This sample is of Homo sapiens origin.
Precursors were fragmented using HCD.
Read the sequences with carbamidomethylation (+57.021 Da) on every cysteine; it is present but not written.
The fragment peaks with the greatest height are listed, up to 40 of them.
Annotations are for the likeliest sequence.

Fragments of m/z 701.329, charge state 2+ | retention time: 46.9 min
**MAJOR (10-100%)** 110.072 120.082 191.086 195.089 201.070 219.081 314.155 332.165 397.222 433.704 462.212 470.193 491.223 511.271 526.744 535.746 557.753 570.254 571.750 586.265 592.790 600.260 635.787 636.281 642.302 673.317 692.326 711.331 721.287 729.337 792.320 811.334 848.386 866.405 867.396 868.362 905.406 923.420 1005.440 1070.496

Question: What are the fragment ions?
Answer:
imm H 110.072
imm F 120.082
a2+ 191.086
internal GH 195.089
b2-H2O+ 201.070
b2+ 219.081
b3-H2O+ 314.155
b3+ 332.165
y4+ 397.222
y9++ 433.704
y10++ 462.212
y6+ 511.271
y11-H2O++ 526.744
y11++ 535.746
b11++ 571.750
b12++ 600.260
b13++ 635.787
y7+ 642.302
b6+ 673.317
precursor-H2O++ 692.326
y8-H2O+ 711.331
y8+ 729.337
y9-H2O+ 848.386
y9+ 866.405
y10-H2O+ 905.406
y10+ 923.420
b10+ 1005.440
y11+ 1070.496

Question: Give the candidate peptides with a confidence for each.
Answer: MSIFGHSMGGHGAL
Match probability: 99%
Next best: n/a

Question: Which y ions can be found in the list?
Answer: y4, y6, y7, y8, y9, y10 and y11.